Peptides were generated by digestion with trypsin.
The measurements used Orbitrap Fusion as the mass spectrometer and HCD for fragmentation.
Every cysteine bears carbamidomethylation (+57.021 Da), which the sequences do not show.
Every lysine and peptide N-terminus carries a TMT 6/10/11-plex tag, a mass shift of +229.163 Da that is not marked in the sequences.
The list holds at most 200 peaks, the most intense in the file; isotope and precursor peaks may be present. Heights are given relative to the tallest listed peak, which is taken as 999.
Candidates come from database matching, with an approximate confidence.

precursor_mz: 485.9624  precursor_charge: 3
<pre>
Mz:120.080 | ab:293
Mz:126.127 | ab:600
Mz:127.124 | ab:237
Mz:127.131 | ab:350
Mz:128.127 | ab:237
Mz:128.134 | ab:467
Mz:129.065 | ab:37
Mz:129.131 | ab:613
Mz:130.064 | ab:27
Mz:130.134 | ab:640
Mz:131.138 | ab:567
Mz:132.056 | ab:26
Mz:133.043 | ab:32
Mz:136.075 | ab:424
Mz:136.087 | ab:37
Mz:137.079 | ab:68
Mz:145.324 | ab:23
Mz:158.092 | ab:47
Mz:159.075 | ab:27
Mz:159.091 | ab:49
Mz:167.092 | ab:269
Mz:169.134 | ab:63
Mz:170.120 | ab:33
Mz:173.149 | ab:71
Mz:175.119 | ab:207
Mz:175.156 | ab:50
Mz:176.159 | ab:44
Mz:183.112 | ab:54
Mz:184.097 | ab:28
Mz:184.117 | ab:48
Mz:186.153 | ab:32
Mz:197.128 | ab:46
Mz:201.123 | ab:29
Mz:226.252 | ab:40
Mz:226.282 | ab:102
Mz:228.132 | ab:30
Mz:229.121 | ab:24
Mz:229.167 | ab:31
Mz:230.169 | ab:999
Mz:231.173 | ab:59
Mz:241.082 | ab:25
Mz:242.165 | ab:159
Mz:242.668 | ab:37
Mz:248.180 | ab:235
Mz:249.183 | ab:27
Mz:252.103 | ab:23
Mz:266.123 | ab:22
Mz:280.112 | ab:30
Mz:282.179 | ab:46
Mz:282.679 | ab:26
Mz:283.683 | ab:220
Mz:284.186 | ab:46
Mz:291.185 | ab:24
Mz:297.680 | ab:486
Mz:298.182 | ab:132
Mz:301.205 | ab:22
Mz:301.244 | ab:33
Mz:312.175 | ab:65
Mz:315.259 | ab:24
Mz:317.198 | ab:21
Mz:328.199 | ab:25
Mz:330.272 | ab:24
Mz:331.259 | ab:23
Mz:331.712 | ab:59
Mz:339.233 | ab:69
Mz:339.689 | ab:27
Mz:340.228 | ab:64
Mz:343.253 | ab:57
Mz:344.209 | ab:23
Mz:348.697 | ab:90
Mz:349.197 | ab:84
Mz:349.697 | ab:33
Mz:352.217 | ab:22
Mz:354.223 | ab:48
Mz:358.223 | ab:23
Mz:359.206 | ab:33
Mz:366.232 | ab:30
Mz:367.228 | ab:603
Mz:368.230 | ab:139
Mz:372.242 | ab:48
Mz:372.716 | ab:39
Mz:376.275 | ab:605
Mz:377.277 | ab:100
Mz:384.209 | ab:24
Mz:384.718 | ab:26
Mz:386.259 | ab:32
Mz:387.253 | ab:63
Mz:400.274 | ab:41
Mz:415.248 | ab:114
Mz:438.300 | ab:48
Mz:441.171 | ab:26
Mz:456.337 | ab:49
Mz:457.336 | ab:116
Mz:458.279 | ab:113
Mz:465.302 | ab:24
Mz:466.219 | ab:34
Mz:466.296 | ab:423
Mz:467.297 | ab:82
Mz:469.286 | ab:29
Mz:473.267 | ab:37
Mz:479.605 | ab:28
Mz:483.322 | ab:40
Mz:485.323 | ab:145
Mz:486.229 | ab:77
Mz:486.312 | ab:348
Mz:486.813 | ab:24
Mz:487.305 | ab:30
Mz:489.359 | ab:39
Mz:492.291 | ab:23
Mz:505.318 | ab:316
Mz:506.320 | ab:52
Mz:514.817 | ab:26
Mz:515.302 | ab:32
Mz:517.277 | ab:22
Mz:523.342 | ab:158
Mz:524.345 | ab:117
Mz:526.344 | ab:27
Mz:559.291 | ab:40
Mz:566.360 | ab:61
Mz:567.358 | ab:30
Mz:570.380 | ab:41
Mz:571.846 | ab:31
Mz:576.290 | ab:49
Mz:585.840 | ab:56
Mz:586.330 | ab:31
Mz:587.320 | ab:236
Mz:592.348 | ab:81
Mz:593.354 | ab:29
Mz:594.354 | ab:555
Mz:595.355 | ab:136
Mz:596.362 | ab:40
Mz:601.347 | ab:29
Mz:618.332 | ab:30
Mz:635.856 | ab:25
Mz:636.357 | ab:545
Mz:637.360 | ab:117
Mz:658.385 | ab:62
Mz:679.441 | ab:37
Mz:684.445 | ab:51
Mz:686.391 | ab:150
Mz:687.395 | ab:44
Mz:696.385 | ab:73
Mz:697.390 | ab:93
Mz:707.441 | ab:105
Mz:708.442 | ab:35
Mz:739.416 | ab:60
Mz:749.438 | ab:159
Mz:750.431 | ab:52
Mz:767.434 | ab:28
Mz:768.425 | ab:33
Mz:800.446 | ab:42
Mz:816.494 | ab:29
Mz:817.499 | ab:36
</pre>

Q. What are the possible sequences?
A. HVQIIMEK (99%)

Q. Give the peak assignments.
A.
126.127: tag reporter
127.124: tag reporter
127.131: tag reporter
128.127: tag reporter
128.134: tag reporter
129.131: tag reporter
130.134: tag reporter
131.138: tag reporter
230.169: tag ion
231.173: tag ion 13C
297.680: b3 2+
298.182: b3 2+ 13C
339.233: a1
354.223: b4 2+
367.228: b1
368.230: b1 13C
376.275: y1
377.277: y1 13C
438.300: a2
466.296: b2
467.297: b2 13C
487.305: y2-H2O
505.318: y2
506.320: y2 13C
566.360: a3
567.358: a3 13C
594.354: b3
595.355: b3 13C
596.362: b3 13C2
636.357: y3
637.360: y3 13C
679.441: a4
707.441: b4
708.442: b4 13C
749.438: y4